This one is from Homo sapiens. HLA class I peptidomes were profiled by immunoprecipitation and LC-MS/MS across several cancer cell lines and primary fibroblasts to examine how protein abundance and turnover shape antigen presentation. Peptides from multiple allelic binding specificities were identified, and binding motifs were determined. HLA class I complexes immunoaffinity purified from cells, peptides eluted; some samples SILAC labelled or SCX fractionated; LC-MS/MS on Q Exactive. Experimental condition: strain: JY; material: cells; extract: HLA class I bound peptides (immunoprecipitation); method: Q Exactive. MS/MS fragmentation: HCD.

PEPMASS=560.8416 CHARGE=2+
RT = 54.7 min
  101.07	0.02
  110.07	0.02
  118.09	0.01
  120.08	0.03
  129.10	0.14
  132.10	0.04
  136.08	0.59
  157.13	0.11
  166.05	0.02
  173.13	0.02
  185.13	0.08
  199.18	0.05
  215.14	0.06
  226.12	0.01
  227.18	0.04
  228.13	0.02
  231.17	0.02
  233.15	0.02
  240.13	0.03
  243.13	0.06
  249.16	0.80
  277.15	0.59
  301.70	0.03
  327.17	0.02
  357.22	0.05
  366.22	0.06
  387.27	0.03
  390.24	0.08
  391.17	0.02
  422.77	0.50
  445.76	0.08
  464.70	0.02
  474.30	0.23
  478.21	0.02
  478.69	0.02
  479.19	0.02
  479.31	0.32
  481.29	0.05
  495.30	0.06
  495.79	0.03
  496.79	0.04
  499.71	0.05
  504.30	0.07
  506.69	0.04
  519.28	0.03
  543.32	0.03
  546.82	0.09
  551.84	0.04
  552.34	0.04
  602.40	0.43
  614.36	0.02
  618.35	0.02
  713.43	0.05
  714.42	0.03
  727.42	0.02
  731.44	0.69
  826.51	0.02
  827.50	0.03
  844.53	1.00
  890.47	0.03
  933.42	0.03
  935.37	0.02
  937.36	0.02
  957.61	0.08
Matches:
#1 YLLEKSRVI 85%
PTMs: none
Monoisotopic mass: 1119.6652 Da
Precursor mass error: +3.1 ppm
Matched intensity: 84%
Bond coverage: 8 of 8
Ions assigned:
  101.07	0.02 = none
  110.07	0.02 = none
  118.09	0.01 = none
  120.08	0.03 = none
  129.10	0.14 = none
  132.10	0.04 = y1
  136.08	0.59 = imm(Y)
  157.13	0.11 = none
  166.05	0.02 = none
  173.13	0.02 = none
  185.13	0.08 = none
  199.18	0.05 = int LL-CO
  215.14	0.06 = int LE-CO
  226.12	0.01 = none
  227.18	0.04 = int LL
  228.13	0.02 = none
  231.17	0.02 = y2
  233.15	0.02 = none
  240.13	0.03 = none
  243.13	0.06 = int LE
  249.16	0.80 = a2
  277.15	0.59 = b2
  301.70	0.03 = y5++
  327.17	0.02 = none
  357.22	0.05 = y6-H2O++
  366.22	0.06 = y6++
  387.27	0.03 = y3
  390.24	0.08 = b3
  391.17	0.02 = none
  422.77	0.50 = y7++
  445.76	0.08 = b7++
  464.70	0.02 = none
  474.30	0.23 = y4
  478.21	0.02 = none
  478.69	0.02 = none
  479.19	0.02 = none
  479.31	0.32 = y8++
  481.29	0.05 = none
  495.30	0.06 = b8++
  495.79	0.03 = none
  496.79	0.04 = none
  499.71	0.05 = none
  504.30	0.07 = none
  506.69	0.04 = none
  519.28	0.03 = b4
  543.32	0.03 = none
  546.82	0.09 = none
  551.84	0.04 = prec-H2O++
  552.34	0.04 = prec-H2O++ M+1
  602.40	0.43 = y5
  614.36	0.02 = none
  618.35	0.02 = none
  713.43	0.05 = y6-H2O
  714.42	0.03 = y6-NH3
  727.42	0.02 = none
  731.44	0.69 = y6
  826.51	0.02 = y7-H2O
  827.50	0.03 = y7-NH3
  844.53	1.00 = y7
  890.47	0.03 = none
  933.42	0.03 = none
  935.37	0.02 = none
  937.36	0.02 = none
  957.61	0.08 = y8